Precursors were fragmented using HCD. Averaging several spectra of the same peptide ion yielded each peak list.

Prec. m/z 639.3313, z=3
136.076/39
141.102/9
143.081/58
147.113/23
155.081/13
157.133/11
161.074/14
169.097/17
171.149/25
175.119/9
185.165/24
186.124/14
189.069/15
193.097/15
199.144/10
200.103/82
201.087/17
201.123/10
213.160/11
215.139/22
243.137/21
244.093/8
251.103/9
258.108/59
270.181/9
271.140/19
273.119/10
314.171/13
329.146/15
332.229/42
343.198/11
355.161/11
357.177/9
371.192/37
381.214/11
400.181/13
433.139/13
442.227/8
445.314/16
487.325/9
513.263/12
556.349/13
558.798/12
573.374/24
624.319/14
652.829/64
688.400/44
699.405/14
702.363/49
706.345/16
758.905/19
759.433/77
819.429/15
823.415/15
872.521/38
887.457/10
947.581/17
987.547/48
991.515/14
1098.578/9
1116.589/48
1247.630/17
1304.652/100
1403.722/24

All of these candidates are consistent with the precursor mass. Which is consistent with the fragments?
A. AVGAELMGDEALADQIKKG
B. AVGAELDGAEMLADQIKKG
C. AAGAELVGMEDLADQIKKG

C, AAGAELVGMEDLADQIKKG. Matching b and y ions: 6 for A, 6 for B and 22 for C.

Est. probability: 99%
Ion assignments:
* 143.08 = b2
* 161.07 = int(GM-28)
* 185.17 = int(LV-28)
* 186.12 = y2-18
* 189.07 = int(GM)
* 200.10 = b3
* 201.09 = int(AE)
* 213.16 = int(LV)
* 215.14 = int(EL-28)
* 243.14 = int(EL)
* 244.09 = int(DQ)
* 258.11 = int(GAE)
* 270.18 = int(LVG)
* 271.14 = b4
* 314.17 = int(AEL)
* 329.15 = int(AGAE)
* 332.23 = y3
* 357.18 = int(DQI)
* 371.19 = int(GAEL)
* 400.18 = b5
* 433.14 = int(GMED)
* 445.31 = y4
* 513.26 = b6
* 556.35 = y5-17
* 558.80 = y10^2
* 573.37 = y5
* 624.32 = y11^2
* 652.83 = y12^2
* 688.40 = y6
* 702.36 = y13^2
* 758.91 = y14^2
* 759.43 = y7
* 872.52 = y8
* 887.46 = y17^2
* 987.55 = y9
* 1098.58 = y10-18
* 1116.59 = y10
* 1247.63 = y11
* 1304.65 = y12
* 1403.72 = y13